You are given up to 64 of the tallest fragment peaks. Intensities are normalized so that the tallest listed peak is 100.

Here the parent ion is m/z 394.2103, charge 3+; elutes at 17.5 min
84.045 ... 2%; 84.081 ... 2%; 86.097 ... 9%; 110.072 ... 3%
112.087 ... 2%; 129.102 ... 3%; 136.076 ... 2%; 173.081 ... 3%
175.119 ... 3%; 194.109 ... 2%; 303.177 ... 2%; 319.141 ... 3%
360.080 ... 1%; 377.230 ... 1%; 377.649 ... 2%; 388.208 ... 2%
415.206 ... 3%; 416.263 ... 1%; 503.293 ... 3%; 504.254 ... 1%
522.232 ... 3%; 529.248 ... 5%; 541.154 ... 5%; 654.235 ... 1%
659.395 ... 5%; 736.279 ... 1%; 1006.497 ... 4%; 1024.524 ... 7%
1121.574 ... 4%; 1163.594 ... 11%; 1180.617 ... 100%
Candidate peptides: {"RSYDRSLQR": 0.99}
PTMs: none
Calculated monoisotopic mass: 1179.6109 Da
Share of listed intensity explained: 75%
Backbone bonds with an ion: 6 of 8
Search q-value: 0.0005
Neutral mass: 1179.609 Da
Residues whose order the peaks leave open: S2-D4
Peak identities:
y1: 175.119
y2: 303.177
y3: 416.263
y4: 503.293
y5: 659.395
y8: 1024.524
b4: 522.232
b8: 1006.497
y8-NH3 2+: 504.254
p-H2O 3+: 388.208
p: 1180.617
imm Q-NH3: 84.045
imm L/I: 86.097
imm R-NH3: 112.087
imm Y: 136.076

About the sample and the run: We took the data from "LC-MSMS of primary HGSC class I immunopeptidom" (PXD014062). The material is from Homo sapiens. Recorded for this sample: material: ovarian tumor tissue; clinical group: high-grade serous ovarian carcinoma; extract: MHC class I immunoprecipitated peptides (W6/32). A protease was not used on the sample before the peptides were measured. Instrument of acquisition: Q Exactive HF.